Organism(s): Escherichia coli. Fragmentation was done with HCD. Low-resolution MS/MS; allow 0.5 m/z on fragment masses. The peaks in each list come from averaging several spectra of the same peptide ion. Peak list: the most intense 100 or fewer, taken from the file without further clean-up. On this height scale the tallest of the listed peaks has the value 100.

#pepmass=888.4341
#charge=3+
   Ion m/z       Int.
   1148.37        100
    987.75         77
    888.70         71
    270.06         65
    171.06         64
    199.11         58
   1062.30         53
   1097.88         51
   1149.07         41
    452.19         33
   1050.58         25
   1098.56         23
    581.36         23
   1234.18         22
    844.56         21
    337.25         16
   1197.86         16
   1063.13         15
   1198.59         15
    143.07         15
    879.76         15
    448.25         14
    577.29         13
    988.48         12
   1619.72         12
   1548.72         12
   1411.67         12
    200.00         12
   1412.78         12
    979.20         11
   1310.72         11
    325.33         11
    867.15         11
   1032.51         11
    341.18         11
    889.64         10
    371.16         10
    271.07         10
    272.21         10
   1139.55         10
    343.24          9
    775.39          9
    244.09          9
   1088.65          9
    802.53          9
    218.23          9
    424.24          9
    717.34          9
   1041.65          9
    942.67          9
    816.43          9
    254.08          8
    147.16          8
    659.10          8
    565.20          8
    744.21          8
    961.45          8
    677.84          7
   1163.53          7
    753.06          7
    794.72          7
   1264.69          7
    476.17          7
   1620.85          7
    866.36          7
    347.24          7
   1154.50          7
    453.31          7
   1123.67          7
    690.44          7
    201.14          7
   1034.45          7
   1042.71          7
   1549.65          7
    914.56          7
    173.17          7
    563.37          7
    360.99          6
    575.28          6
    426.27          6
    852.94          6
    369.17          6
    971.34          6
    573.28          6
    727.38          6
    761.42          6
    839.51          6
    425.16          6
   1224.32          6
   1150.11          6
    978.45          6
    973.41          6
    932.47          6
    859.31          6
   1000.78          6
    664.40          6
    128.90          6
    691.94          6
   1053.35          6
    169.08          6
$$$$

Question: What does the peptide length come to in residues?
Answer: Residues: 26.

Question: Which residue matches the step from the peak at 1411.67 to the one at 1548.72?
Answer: The gap amounts to 137.05; the matching residue is histidine (H) at residue mass 137.06.

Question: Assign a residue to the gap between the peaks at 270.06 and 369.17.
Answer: Spacing 99.11 -> valine (V), residue mass 99.07.

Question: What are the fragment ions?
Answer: [(147.16, "y1 +K"), (218.23, "y2 +A"), (347.24, "y3 +E"), (448.25, "y4 +T"), (577.29, "y5 +E"), (761.42, "y7 +AI"), (961.45, "y9 +AE"), (1032.51, "y10 +A"), (1163.53, "y11 +M"), (1310.72, "y12 +F"), (1411.67, "y13 +T"), (1548.72, "y14 +H"), (1619.72, "y15 +A"), (1062.30, "y20++"), (1097.88, "y21++ +A"), (1148.37, "y22++ +T"), (1197.86, "y23++ +V"), (199.11, "b2 +VV"), (270.06, "b3 +A"), (369.17, "b4 +V"), (816.43, "b16++"), (1088.65, "y21-H2O++"), (171.06, "a2"), (987.75, "y19++ or b20++"), (1412.78, "y13 M+1"), (1549.65, "y14 M+1"), (1620.85, "y15 M+1")]

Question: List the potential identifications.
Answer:
  VVAVTAC(+45.99)PTGVAHTFMAAEAIETEAK, very high, 99%

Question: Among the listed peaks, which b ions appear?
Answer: b2, b3, b4 and b16.

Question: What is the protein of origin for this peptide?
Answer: PTS system fructose-specific EIIB'BC component (fruA, P20966), residues 106 to 131.

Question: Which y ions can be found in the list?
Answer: y1, y2, y3, y4, y5, y7, y9, y10, y11, y12, y13, y14, y15, y20, y21, y22 and y23.